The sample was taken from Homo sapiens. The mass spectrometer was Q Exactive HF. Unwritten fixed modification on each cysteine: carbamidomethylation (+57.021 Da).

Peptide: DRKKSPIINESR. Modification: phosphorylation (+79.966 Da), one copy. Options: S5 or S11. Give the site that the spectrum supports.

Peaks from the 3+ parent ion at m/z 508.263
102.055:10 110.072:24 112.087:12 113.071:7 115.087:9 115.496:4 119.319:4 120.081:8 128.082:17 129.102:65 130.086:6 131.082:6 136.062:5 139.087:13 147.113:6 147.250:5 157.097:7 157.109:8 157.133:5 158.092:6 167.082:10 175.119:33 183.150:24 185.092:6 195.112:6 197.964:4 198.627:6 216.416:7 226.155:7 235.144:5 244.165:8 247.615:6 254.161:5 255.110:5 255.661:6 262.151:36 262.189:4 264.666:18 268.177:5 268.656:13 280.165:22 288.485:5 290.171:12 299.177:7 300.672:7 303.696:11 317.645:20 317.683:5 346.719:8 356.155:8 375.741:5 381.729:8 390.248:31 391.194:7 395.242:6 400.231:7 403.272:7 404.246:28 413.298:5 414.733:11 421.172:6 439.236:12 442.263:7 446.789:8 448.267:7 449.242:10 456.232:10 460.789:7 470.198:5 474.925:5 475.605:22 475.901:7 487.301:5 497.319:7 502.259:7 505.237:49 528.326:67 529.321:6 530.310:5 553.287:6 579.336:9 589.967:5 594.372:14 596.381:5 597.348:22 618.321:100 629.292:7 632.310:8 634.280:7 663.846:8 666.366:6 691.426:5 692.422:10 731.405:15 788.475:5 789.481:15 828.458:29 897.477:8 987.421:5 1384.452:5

The site turns out to be S5: DRKKS(+79.97)PIINESR. The observation of y2 at 262.151, y4 at 505.237 and y5 at 618.321 is consistent with S5 and inconsistent with S11.

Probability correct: 99%
Assigned peaks:
mz,ion
102.06,immonium E
112.09,immonium R-NH3
157.11,y1-H2O
158.09,y1-NH3
175.12,y1
255.11,b2-NH3
255.66,b4-H2O²⁺
262.15,y2
264.67,b4²⁺
299.18,b5-H3PO4²⁺
391.19,y3
400.23,b3
404.25,b7-H3PO4²⁺
413.30,int RKK
414.73,y7²⁺
449.24,y8-H3PO4²⁺
460.79,b8-H3PO4²⁺
475.61,precursor-H3PO4³⁺
502.26,precursor-H2O³⁺
505.24,y4
528.33,b4
529.32,b4 M+1
597.35,b5-H3PO4
618.32,y5
731.41,y6
828.46,y7
897.48,y8-H3PO4